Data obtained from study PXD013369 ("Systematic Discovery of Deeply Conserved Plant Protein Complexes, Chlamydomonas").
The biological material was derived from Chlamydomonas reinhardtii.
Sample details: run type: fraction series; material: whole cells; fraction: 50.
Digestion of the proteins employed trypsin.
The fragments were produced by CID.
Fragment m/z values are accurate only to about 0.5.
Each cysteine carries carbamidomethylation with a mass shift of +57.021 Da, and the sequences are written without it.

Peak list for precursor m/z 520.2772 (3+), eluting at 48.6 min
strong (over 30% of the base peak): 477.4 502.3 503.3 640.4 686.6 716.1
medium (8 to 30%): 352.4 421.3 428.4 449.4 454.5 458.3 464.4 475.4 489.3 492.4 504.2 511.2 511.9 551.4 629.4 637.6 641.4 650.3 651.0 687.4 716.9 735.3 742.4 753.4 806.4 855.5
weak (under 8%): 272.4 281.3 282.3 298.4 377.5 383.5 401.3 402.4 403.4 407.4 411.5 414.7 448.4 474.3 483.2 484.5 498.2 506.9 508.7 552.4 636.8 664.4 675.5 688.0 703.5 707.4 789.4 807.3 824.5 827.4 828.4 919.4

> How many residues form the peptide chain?
14 residues in total.

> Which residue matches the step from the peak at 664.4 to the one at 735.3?
The distance between the peaks is 70.9, which fits the residue mass of alanine (A), 71.0.

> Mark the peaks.
448.4	y8++
454.5	y4
629.4	b12-H2O++
640.4	y5
641.4	y5 iso1
650.3	y12++
664.4	b6
716.1	y13++
735.3	b7
753.4	y6
806.4	b8
807.3	b8 iso1
824.5	y7
919.4	b9

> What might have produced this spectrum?
KMADAFAALWAVHK
Estimated probability: 0.99

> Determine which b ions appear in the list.
b6, b7, b8 and b9.

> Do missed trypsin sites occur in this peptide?
Cleavage was missed after K1, for a total of 1.

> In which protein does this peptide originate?
Glutamate dehydrogenase (CHLRE_05g232150v5, A0A2K3DS23), residues 407 to 420.